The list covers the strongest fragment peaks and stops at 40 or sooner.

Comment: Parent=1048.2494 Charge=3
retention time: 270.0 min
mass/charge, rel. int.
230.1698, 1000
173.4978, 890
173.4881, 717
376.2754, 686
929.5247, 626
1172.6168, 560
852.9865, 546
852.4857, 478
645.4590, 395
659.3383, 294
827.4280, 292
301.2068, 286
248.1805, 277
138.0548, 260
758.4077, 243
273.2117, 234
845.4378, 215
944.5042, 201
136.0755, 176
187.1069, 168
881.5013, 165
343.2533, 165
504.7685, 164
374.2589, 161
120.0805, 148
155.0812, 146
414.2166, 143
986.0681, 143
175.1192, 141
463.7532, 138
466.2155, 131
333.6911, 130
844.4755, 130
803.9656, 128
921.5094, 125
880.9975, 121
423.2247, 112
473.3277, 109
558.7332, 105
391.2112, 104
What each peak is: 376.2754 [y1], 645.4590 [y3], 803.9656 [y11(2+)], 852.4857 [y12(2+)], 880.9975 [y13(2+)], 929.5247 [y14(2+)], 986.0681 [y15(2+)], 301.2068 [b1], 659.3383 [b4], 758.4077 [b5], 845.4378 [b6], 944.5042 [b7], 1172.6168 [b9], 827.4280 [b6-18], 273.2117 [a1], 155.0812 [int(PG)], 187.1069 [int(VS)], 120.0805 [F immonium], 230.1698 [whole tag], 852.9865 [y12(2+) isotope], 881.5013 [y13(2+) isotope]
Best candidate: (tmt)-APC(cam)TVSVLDIPGPPINFVFEDIRK(tmt)
ID confidence: high
PTMs: a TMT 6/10/11-plex tag on the N-terminus, carbamidomethylation on C3 and a TMT 6/10/11-plex tag on K24
Monoisotopic mass: 3141.7302 Da
Share of listed intensity explained: 63%
Bond coverage: 12 of 23
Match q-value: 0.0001
Order not fixed by the main ion series: P2-T4, L8-D9, P14-D21, I22-R23

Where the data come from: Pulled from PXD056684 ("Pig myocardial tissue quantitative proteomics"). The sample analysed here came from Sus scrofa domesticus. The peptides result from digestion with trypsin. Instrument = Orbitrap Fusion; fragmentation = HCD.